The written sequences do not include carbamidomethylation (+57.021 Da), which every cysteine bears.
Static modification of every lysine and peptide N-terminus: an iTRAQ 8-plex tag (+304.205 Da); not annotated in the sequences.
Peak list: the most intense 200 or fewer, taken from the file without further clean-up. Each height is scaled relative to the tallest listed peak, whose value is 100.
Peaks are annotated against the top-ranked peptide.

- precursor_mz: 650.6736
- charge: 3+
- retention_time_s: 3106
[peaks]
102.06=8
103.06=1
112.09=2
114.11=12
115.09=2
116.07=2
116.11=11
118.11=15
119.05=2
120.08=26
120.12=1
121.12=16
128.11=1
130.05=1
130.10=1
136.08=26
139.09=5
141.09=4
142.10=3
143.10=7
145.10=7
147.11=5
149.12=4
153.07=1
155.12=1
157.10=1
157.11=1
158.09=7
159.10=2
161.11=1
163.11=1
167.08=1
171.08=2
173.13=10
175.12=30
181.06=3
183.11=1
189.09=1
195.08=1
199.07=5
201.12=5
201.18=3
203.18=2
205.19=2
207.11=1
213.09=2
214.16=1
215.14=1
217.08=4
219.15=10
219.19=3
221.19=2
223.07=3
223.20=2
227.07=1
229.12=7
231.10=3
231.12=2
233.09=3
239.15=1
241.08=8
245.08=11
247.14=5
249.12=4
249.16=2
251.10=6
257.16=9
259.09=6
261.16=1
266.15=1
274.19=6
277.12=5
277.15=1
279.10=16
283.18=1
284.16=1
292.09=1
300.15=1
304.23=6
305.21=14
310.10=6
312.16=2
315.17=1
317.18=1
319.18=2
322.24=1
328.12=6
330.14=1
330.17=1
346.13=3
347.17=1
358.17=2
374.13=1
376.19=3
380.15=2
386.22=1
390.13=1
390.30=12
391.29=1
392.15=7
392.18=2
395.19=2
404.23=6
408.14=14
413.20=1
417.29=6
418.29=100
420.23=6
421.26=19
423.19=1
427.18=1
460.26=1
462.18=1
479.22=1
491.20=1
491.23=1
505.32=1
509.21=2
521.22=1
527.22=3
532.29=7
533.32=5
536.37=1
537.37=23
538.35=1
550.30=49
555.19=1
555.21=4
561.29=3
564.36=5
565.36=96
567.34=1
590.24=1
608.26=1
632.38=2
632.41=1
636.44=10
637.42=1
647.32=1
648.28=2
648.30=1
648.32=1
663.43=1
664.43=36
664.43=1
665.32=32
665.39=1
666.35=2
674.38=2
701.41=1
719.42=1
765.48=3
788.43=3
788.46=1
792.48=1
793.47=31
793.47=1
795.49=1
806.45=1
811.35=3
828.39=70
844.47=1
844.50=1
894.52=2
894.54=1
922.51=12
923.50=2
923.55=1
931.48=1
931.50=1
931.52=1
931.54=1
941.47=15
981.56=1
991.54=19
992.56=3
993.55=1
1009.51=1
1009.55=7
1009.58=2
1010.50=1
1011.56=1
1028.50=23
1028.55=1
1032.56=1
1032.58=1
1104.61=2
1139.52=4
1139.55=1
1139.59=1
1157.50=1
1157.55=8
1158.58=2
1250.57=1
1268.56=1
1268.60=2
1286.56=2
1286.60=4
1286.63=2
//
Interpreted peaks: b1 at 418.29, b2 at 565.36, y6 at 828.39, y4 at 550.30, b3 at 664.43, y5 at 665.32, b4 at 793.47, y1 at 175.12, imm(Y) at 136.08, y8 at 1028.50, a2 at 537.37, b6-H2O at 991.54, y3 at 421.26, YD internal at 279.10, reporter at 121.12, y7 at 941.47, reporter at 118.11, YDE internal at 408.14, whole tag at 305.21, a1 at 390.30, b5 at 922.51, reporter at 114.11, reporter at 116.11, DE internal at 245.08, a3 at 636.44, SI-CO internal at 173.13, FV-CO internal at 219.15, y2-NH3 at 257.16, imm(E) at 102.06, EE-H2O internal at 241.08, y9 at 1157.55, DEF internal at 392.15, b6 at 1009.55, y4-H2O at 532.29, VE internal at 229.12, y1-NH3 at 158.09, y2 at 274.19, y3-NH3 at 404.23, YD-CO internal at 251.10, EE internal at 259.09, FV internal at 247.14, EF internal at 277.12, ES-H2O internal at 199.07, SI internal at 201.12, EF-CO internal at 249.12, ES internal at 217.08, y9-H2O at 1139.52, YDEF internal at 555.21, y10 at 1286.60, y6-NH3 at 811.35, a4 at 765.48, FVE internal at 376.19, IY-CO internal at 249.16, imm(R-NH3) at 112.09, y10-H2O at 1268.60, b7-H2O at 1104.61, a5 at 894.52, y8-H2O at 1010.50, y5-NH3 at 648.30, a6 at 981.56, ES-CO internal at 189.09, y1-H2O at 157.11, SIYD internal at 479.22, IYDE internal at 521.22, DE-H2O internal at 227.07, reporter at 120.12, y5-H2O at 647.32, IY internal at 277.15, SI-H2O internal at 183.11
Shortlist: {"LFVEESIYDEFVR": "99%"}
Mods: only the fixed ones; Chemical formula: C84[13C]7H136N19[15N]O27; Precursor error: -5.1 ppm; Intensity explained: 77%; Bond coverage: 12 of 12; Taxon: Felis catus; Neutral mass: 1948.999 Da

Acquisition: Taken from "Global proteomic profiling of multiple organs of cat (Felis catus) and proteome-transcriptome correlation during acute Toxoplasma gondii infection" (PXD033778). Species sampled: Felis catus. Experimental condition: time: 7 days post-infection. The digesting enzyme was trypsin. Instrument used: TripleTOF 5600.